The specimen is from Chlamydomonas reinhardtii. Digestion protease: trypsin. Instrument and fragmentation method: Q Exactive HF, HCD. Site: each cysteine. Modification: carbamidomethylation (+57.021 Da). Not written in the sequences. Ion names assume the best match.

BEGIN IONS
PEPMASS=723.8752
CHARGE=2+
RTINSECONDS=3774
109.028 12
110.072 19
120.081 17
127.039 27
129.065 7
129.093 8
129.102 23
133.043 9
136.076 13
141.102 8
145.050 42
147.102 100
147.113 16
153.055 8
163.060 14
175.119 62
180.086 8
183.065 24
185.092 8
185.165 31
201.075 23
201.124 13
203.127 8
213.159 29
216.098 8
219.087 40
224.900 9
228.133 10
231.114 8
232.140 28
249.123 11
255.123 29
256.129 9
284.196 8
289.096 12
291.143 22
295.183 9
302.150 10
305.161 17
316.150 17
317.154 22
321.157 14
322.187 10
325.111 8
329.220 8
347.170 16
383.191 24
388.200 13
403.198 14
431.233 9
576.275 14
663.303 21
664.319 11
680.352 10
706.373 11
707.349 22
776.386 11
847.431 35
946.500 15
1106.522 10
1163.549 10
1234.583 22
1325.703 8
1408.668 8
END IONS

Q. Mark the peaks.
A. 175.119 y1 | 232.140 y2 | 347.170 y3 | 576.275 y6 | 663.303 y7 | 776.386 y8 | 847.431 y9 | 946.500 y10 | 1106.522 y11 | 1163.549 y12 | 1234.583 y13 | 213.159 b2 | 284.196 b3 | 185.165 a2 | 289.096 int AGC | 133.043 imm. C(cam)

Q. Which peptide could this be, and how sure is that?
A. VLAGCVALSGTADGR
Est. probability: 99%
Other candidates: none found